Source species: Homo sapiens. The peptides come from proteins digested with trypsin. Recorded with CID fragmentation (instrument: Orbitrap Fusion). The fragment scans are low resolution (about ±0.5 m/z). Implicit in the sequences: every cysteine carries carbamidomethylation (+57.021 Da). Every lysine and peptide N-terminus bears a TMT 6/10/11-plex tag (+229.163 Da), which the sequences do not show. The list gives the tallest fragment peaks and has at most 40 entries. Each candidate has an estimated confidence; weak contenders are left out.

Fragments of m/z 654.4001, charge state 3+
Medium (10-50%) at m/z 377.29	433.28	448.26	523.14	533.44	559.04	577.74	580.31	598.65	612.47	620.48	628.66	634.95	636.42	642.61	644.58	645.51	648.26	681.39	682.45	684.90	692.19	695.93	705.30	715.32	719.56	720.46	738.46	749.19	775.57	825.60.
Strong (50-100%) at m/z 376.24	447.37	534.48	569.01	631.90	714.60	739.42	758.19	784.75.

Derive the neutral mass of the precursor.
Neutral mass: 1960.178 Da; formula: (m/z − 1.00728) × 3.

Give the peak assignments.
376.24  y1
377.29  y1 iso1
447.37  y2
448.26  y2 iso1
533.44  b9++
534.48  y3
569.01  b10++
612.47  b11++
631.90  b12-H2O++
681.39  y4
682.45  y4 iso1
714.60  b13++
720.46  y5-H2O
738.46  y5
758.19  b14++
825.60  y6

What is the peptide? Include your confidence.
LPLLTAGAVASGFSAK (confidence 99%)

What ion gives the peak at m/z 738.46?
mz=738.46; ion=y5; description=the last 5 residues (GFSAK), charge 1+

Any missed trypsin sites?
The peptide contains none.